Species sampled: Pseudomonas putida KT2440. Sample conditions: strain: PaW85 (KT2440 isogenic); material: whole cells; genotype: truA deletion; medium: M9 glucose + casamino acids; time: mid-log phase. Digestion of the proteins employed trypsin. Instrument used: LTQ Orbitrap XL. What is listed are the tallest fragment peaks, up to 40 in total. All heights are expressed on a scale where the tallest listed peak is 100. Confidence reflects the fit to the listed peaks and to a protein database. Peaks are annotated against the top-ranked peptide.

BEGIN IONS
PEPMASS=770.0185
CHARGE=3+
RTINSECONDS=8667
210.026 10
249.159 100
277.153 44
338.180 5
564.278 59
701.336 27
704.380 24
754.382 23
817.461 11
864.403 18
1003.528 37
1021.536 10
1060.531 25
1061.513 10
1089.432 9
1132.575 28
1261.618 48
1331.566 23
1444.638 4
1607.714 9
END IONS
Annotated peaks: y(2) at 338.180; y(4) at 564.278; y(5) at 701.336; y(6) at 864.403; b(11) at 1089.432; b(13) at 1331.566; b(14) at 1444.638; b(15) at 1607.714
Best match: C[+39.9949]YGEARPGASGLEIYHPEYR
Match confidence: unlikely, 35%